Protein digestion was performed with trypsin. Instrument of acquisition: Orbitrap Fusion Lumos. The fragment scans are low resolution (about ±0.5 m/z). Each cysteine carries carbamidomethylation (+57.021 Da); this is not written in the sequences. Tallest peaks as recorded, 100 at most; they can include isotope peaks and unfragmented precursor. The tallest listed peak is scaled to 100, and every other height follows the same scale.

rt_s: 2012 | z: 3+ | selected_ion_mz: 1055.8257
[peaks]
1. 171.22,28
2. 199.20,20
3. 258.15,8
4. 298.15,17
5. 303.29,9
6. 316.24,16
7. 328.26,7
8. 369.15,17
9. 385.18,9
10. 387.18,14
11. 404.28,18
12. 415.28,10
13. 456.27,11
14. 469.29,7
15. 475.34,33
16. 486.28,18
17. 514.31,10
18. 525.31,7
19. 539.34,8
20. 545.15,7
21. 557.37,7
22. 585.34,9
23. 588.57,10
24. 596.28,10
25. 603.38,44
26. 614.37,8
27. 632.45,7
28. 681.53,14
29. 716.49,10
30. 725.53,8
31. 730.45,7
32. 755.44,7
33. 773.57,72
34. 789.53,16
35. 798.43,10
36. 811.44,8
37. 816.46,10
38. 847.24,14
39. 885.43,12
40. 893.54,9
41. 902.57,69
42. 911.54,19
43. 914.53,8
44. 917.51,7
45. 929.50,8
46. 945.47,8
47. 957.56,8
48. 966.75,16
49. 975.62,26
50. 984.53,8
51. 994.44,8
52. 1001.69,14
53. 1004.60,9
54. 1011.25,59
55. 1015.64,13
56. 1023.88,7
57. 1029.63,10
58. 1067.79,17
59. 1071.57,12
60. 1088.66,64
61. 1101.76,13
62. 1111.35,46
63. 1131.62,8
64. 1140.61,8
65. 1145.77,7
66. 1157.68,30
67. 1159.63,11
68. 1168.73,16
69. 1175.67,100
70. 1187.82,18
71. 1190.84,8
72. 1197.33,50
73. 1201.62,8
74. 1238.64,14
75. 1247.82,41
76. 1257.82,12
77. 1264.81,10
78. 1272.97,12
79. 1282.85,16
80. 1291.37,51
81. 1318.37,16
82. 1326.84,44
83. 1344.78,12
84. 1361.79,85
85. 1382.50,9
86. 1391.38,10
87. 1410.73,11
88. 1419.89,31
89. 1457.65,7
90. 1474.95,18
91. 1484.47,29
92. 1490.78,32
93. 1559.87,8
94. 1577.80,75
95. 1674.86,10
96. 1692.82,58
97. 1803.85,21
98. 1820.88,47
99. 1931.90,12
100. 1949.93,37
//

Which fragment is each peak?
171.22 -> a2, 199.20 -> b2, 303.29 -> y3, 328.26 -> b3, 385.18 -> b4, 404.28 -> y4, 475.34 -> y5, 486.28 -> a5, 514.31 -> b5, 545.15 -> y10++, 557.37 -> a6, 585.34 -> b6, 588.57 -> y11++, 603.38 -> y6, 681.53 -> y12++, 716.49 -> y7, 773.57 -> y8, 789.53 -> y14++, 798.43 -> y22+++, 847.24 -> y15++, 902.57 -> y9, 917.51 -> a10, 945.47 -> b10, 975.62 -> y17++, 1011.25 -> y18++, 1067.79 -> y19++, 1071.57 -> y10-NH3, 1088.66 -> y10, 1111.35 -> y20++, 1145.77 -> b12, 1157.68 -> y11-H2O, 1159.63 -> y21-H2O++, 1168.73 -> y21++, 1175.67 -> y11, 1197.33 -> y22++ or b22++, 1238.64 -> y23-H2O++, 1247.82 -> y23++, 1291.37 -> y24++, 1326.84 -> y25++, 1344.78 -> y12-NH3, 1361.79 -> y12, 1391.38 -> y26++, 1410.73 -> y27-H2O++, 1419.89 -> y27++, 1484.47 -> y28++, 1490.78 -> y13, 1559.87 -> y14-H2O, 1577.80 -> y14, 1674.86 -> y15-H2O, 1692.82 -> y15, 1803.85 -> y16-NH3, 1820.88 -> y16, 1931.90 -> y17-H2O, 1949.93 -> y17

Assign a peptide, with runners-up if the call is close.
VVEGEASTGDSIAEQDSEWSWEGIKATGAR (99%)